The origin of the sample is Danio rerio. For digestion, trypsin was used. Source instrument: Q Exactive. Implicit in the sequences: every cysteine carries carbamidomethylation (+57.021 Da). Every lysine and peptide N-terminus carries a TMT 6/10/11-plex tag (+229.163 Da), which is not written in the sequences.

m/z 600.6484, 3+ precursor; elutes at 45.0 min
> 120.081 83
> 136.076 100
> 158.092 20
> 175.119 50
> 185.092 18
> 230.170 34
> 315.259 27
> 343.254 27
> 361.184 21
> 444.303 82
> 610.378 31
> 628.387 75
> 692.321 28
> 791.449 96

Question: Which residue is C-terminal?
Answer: Arginine, symbol R.

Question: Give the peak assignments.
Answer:
175.119  y_1 +R
361.184  y_3 +GE
692.321  y_6 +TTE
343.254  b_1 +I
444.303  b_2 +T
628.387  b_4 +PS
791.449  b_5 +Y
158.092  y_1-17
610.378  b_4-18
315.259  a_1
185.092  internal PS
120.081  Imm-F
136.076  Imm-Y
230.170  intact tag

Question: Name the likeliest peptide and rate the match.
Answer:
1. ITPSYVAFTTEGER	almost certain

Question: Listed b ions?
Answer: b1, b2, b4 and b5.

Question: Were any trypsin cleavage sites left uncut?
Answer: Missed cleavages: none.

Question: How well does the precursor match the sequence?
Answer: theoretical_mz=600.6507; error=-3.9 ppm.